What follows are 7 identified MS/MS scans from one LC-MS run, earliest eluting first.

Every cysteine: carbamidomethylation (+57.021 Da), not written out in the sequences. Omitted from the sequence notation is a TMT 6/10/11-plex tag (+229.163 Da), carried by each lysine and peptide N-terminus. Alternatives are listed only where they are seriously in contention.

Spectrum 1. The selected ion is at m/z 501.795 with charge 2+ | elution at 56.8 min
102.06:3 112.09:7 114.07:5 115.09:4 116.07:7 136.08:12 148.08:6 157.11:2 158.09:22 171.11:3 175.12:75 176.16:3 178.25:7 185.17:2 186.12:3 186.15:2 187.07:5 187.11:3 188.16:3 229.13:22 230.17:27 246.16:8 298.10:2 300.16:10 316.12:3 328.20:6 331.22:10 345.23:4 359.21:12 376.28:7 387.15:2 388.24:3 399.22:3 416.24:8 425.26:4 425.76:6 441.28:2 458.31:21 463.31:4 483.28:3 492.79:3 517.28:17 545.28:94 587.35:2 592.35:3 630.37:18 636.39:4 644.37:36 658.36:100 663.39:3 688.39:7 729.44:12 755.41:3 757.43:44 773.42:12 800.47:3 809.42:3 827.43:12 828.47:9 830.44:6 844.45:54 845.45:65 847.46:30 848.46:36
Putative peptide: EGELVAR
Conf.: 99%
Competing matches: nothing close
Formula: C40[13C]4H76N11[15N]O14
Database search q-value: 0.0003
Precursor neutral mass: 1001.575 Da
Annotated peaks: 658.36 [b4] | 545.28 [b3] | 175.12 [y1] | 757.43 [b5] | 644.37 [y6] | 230.17 [cleaved tag] | 229.13 [y2-NH3] | 158.09 [y1-NH3] | 458.31 [y4] | 630.37 [a4] | 517.28 [a3] | 359.21 [b1] | 729.44 [a5] | 331.22 [a1] | 300.16 [internal GEL] | 828.47 [b6] | 246.16 [y2] | 416.24 [b2] | 112.09 [immonium R-NH3] | 328.20 [y3-NH3] | 187.07 [internal GE] | 345.23 [y3] | 102.06 [immonium E] | 388.24 [a2] | 399.22 [internal GELV] | 492.79 [p-H2O 2+] | 171.11 [internal VA] | 800.47 [a6] | 587.35 [y5] | 157.11 [y1-H2O] | 441.28 [y4-NH3]

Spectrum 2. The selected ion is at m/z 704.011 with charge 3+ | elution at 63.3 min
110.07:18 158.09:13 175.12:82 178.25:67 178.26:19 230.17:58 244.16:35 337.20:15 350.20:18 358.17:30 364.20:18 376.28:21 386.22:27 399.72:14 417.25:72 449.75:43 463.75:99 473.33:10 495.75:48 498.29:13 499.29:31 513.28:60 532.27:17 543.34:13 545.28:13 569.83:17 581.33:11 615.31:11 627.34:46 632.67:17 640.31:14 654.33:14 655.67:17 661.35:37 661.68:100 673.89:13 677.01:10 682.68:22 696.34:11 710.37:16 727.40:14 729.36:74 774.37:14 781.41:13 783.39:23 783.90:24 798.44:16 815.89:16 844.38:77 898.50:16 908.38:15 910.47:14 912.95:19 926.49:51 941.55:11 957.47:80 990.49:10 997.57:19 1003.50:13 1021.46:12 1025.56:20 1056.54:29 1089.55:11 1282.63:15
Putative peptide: REM[Oxidation]EAQVLDNM[Oxidation]DLER
Conf.: 90%
Competing matches: nothing close
Formula: C82[13C]4H145N24[15N]O32S2
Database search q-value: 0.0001
Precursor neutral mass: 2109.011 Da
Annotated peaks: 175.12 [y1] | 957.47 [y8-CH4SO] | 844.38 [y7-CH4SO] | 729.36 [y6-CH4SO] | 417.25 [y3] | 230.17 [cleaved tag] | 926.49 [b6-CH4SO] | 495.75 [b6 2+] | 1056.54 [y9-CH4SO] | 682.68 [p-CH4SO 3+] | 1025.56 [b7-CH4SO] | 532.27 [y4] | 798.44 [b5-CH4SO] | 908.38 [y7] | 774.37 [b4-NH3] | 727.40 [b4-CH4SO] | 498.29 [b2-NH3] | 158.09 [y1-NH3] | 545.28 [b7 2+] | 1021.46 [y8] | 615.31 [y5-CH4SO] | 1089.55 [b7] | 990.49 [b6]

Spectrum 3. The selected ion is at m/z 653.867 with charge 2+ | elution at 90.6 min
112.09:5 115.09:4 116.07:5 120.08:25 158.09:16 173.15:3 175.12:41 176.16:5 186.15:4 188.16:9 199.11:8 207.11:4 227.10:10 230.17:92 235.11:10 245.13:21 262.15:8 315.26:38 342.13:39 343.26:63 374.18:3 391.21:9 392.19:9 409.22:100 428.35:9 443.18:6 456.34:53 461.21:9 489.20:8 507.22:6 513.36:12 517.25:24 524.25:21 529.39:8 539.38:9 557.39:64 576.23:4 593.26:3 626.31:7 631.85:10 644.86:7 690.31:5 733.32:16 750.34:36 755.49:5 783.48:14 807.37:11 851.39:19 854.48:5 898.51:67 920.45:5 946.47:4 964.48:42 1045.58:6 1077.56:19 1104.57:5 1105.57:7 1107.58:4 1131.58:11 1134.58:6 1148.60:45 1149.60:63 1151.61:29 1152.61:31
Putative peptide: LLTPEDFSR
Conf.: 99%
Competing matches: nothing close
Formula: C56[13C]4H96N13[15N]O18
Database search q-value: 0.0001
Precursor neutral mass: 1305.719 Da
Annotated peaks: 409.22 [y3] | 230.17 [cleaved tag] | 898.51 [b6] | 557.39 [b3] | 343.26 [b1] | 456.34 [b2] | 964.48 [y8] | 175.12 [y1] | 342.13 [internal PED] | 315.26 [a1] | 750.34 [y6] | 120.08 [immonium F] | 524.25 [y4] | 245.13 [y2-NH3] | 851.39 [y7] | 158.09 [y1-NH3] | 733.32 [y6-NH3] | 783.48 [b5] | 227.10 [internal PE] | 235.11 [internal FS] | 539.38 [b3-H2O] | 391.21 [y3-H2O] | 392.19 [y3-NH3] | 428.35 [a2] | 262.15 [y2] | 529.39 [a3] | 489.20 [internal PEDF] | 199.11 [internal TP] | 644.86 [p-H2O 2+] | 1045.58 [b7] | 443.18 [internal TPED] | 507.22 [y4-NH3] | 755.49 [a5] | 112.09 [immonium R-NH3] | 946.47 [y8-H2O] | 207.11 [internal FS-CO] | 576.23 [internal PEDFS]

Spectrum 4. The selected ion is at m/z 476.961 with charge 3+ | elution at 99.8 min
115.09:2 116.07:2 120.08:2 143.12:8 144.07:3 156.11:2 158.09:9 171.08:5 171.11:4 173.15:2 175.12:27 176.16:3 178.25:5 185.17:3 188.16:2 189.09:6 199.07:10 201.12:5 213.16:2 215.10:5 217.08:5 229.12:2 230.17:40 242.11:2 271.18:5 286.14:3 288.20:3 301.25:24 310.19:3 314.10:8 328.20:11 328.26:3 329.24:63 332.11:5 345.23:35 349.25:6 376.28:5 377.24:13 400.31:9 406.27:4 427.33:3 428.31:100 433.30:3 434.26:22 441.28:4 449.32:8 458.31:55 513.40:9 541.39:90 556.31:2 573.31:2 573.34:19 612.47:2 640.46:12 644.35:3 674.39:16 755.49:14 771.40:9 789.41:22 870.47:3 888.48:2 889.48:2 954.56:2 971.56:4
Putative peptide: VVLVDTDIGLR
Conf.: 99%
Competing matches: nothing close
Formula: C61[13C]4H114N15[15N]O19
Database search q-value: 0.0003
Precursor neutral mass: 1427.861 Da
Annotated peaks: 428.31 [b2] | 541.39 [b3] | 329.24 [b1] | 458.31 [y4] | 230.17 [cleaved tag] | 345.23 [y3] | 175.12 [y1] | 301.25 [a1] | 789.41 [y7] | 573.34 [y5] | 674.39 [y6] | 755.49 [b5] | 640.46 [b4] | 328.20 [y3-NH3] | 199.07 [internal DT-H2O] | 158.09 [y1-NH3] | 771.40 [y7-H2O] | 513.40 [a3] | 400.31 [a2] | 143.12 [internal IG-CO] | 314.10 [internal DTD-H2O] | 189.09 [internal DT-CO] | 217.08 [internal DT] | 201.12 [internal DI-CO] | 215.10 [internal VD] | 271.18 [y2-NH3] | 332.11 [internal DTD] | 971.56 [b7] | 441.28 [y4-NH3] | 171.11 [internal IG] | 286.14 [internal DIG] | 288.20 [y2] | 185.17 [internal VL-CO] | 870.47 [y8-H2O] | 889.48 [y8 M+1] | 888.48 [y8] | 229.12 [internal DI] | 612.47 [a4] | 556.31 [y5-NH3] | 213.16 [internal VL]

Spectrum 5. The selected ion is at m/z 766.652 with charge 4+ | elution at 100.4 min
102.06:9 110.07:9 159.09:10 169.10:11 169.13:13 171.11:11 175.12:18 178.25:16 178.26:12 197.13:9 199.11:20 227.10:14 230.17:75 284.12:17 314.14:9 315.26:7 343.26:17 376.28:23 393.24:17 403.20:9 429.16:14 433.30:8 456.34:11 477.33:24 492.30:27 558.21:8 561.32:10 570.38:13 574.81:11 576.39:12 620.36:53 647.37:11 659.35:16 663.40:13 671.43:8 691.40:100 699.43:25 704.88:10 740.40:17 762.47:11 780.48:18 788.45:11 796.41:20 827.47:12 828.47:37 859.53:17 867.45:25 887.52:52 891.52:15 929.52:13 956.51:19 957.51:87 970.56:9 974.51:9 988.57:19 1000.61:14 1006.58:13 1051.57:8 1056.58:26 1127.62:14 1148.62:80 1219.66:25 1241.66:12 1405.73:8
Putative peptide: YVQAPVIPTDDETWAPAIAHAQAVDR
Conf.: 99%
Competing matches: nothing close
Formula: C135[13C]4H212N35[15N]O42
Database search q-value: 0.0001
Precursor neutral mass: 3062.579 Da
Annotated peaks: 691.40 [b4] | 1148.62 [y11] | 230.17 [cleaved tag] | 620.36 [b3] | 887.52 [b6] | 492.30 [b2] | 1219.66 [y12] | 867.45 [y8] | 796.41 [y7] | 175.12 [y1] | 859.53 [a6] | 393.24 [b1] | 659.35 [y6] | 429.16 [internal PTDD] | 1000.61 [b7] | 663.40 [a4] | 788.45 [b5] | 574.81 [y11 2+] | 159.09 [immonium W] | 102.06 [immonium E] | 314.14 [internal PTD] | 110.07 [immonium H] | 1405.73 [y13] | 558.21 [internal PTDDE] | 1051.57 [y10]

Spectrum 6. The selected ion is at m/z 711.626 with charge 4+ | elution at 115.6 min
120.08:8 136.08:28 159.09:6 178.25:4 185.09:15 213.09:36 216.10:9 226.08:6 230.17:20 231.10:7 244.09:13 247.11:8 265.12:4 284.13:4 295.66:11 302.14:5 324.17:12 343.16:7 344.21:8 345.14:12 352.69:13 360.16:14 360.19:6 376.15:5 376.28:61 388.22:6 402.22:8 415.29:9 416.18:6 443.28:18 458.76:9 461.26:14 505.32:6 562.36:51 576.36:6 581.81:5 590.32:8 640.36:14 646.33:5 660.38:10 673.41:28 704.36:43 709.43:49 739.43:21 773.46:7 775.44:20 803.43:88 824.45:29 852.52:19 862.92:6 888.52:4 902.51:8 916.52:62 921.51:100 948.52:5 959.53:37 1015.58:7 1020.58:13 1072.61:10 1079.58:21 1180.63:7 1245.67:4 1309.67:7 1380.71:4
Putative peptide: NVM[Oxidation]GGVLYTEATNEVVPDFWK
Conf.: 99%
Competing matches: nothing close
Formula: C124[13C]8H201N27[15N]2O38S
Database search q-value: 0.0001
Precursor neutral mass: 2842.475 Da
Annotated peaks: 921.51 [y5] | 803.43 [b6] | 916.52 [b7] | 376.28 [y1] | 562.36 [y2] | 709.43 [y3] | 704.36 [b5] | 213.09 [internal PD] | 824.45 [y4] | 136.08 [immonium Y] | 1079.58 [b8] | 739.43 [b6-CH4SO] | 775.44 [a6] | 230.17 [cleaved tag] | 852.52 [b7-CH4SO] | 443.28 [b2] | 185.09 [internal PD-CO] | 640.36 [b5-CH4SO] | 360.16 [internal PDF] | 461.26 [y5 2+] | 244.09 [internal NE] | 1020.58 [y6] | 345.14 [internal TNE] | 216.10 [internal TN] | 415.29 [a2] | 120.08 [immonium F] | 590.32 [b3] | 344.21 [b1] | 247.11 [internal YT-H2O] | 1015.58 [b8-CH4SO] | 231.10 [internal TE] | 1309.67 [b10] | 343.16 [internal NEV] | 1180.63 [b9] | 159.09 [immonium W] | 416.18 [internal EATN] | 226.08 [internal NE-H2O] | 302.14 [internal TEA] | 888.52 [a7] | 1380.71 [b11] | 284.13 [internal TEA-H2O] | 265.12 [internal YT] | 1245.67 [b10-CH4SO]

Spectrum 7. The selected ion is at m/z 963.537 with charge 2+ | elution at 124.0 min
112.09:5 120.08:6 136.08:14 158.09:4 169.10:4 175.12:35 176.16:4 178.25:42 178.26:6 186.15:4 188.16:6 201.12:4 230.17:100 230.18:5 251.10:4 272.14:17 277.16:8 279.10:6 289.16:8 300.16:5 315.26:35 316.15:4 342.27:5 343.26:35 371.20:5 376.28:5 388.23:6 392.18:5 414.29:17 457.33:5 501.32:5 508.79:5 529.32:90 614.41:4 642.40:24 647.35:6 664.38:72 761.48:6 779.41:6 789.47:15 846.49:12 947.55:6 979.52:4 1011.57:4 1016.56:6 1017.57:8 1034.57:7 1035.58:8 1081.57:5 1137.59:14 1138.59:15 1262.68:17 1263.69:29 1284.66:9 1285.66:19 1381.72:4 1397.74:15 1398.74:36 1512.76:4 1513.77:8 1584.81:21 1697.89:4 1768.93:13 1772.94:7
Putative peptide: IADLFGTSIDYLVNR
Conf.: 99%
Competing matches: nothing close
Formula: C85[13C]4H141N20[15N]O26
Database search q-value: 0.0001
Precursor neutral mass: 1925.059 Da
Annotated peaks: 230.17 [cleaved tag] | 529.32 [b3] | 664.38 [y5] | 175.12 [y1] | 343.26 [b1] | 315.26 [a1] | 642.40 [b4] | 272.14 [y2-NH3] | 414.29 [b2] | 1262.68 [b10] | 1138.59 [y10 M+1] | 789.47 [b5] | 1397.74 [y12] | 1137.59 [y10] | 136.08 [immonium Y] | 846.49 [b6] | 1284.66 [y11] | 289.16 [y2] | 277.16 [internal YL] | 1035.58 [b8 M+1] | 1034.57 [b8] | 947.55 [b7] | 388.23 [y3] | 761.48 [a5] | 120.08 [immonium F] | 647.35 [y5-NH3] | 279.10 [internal DY] | 779.41 [y6] | 1016.56 [b8-H2O] | 392.18 [internal IDY] | 112.09 [immonium R-NH3] | 501.32 [y4] | 300.16 [internal ADL] | 371.20 [y3-NH3] | 316.15 [internal SID] | 251.10 [internal DY-CO] | 158.09 [y1-NH3] | 1512.76 [y13] | 614.41 [a4] | 979.52 [y8] | 201.12 [internal SI]

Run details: The biological material was derived from Desulfitobacterium hafniense DCB-2. The peptides result from digestion with trypsin. Instrument: Orbitrap Fusion Lumos, HCD.